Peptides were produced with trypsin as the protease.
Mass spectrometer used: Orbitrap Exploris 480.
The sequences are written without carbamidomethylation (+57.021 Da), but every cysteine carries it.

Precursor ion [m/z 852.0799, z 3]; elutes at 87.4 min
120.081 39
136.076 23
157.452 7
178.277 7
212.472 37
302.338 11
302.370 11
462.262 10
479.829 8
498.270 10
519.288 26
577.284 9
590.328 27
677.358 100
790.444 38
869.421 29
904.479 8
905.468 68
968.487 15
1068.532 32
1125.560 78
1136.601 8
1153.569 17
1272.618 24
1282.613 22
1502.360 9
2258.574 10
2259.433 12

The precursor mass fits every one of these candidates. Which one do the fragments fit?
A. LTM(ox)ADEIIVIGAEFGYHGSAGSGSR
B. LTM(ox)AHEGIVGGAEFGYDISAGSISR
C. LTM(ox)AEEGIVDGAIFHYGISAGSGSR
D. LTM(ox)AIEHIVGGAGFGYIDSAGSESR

Select B (LTM(ox)AHEGIVGGAEFGYDISAGSISR).

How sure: 99%
Fragment ions:
m/z 120.081: imm F
m/z 136.076: imm Y
m/z 462.262: y4
m/z 519.288: y5
m/z 577.284: b12^2
m/z 590.328: y6
m/z 677.358: y7
m/z 790.444: y8
m/z 869.421: b8
m/z 905.468: y9
m/z 968.487: b9
m/z 1068.532: y10
m/z 1125.560: y11
m/z 1153.569: b12
m/z 1272.618: y12
m/z 1282.613: b13